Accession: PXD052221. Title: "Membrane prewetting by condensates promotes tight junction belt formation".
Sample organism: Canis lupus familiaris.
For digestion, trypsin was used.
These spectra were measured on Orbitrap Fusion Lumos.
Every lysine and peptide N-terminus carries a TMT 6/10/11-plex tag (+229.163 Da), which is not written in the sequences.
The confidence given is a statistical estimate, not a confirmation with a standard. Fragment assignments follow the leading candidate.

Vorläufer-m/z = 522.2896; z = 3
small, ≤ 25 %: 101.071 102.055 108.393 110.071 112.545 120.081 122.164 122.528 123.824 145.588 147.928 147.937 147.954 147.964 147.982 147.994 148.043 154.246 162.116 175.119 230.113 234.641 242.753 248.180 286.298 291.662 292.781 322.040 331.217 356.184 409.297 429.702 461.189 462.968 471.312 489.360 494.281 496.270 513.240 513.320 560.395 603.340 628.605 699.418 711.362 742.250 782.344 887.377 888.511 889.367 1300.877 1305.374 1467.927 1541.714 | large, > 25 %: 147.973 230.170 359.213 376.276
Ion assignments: y1 (376.276) | y2 (489.360) | y3 (560.395) | b2++ (234.641) | b3++ (291.662) | b4 (711.362) | b4++ (356.184) | b5++ (429.702) | E immonium (102.055) | H immonium (110.071) | F immonium (120.081) | tag ion (230.170)
Best match: HTNEM(+15.99)FAIK, 0.99
Formula: C64[13C]8H115N15[15N]2O19S | Error: -1.0 ppm | Bond coverage: 7 of 8 | Protein: Serine/threonine-protein kinase N2 (PKN2, A0A8I3PD08) | Protein positions: 704-712 | Species: Canis lupus | Neutral mass: 1563.847 Da | Residues whose order the peaks leave open: H1-T2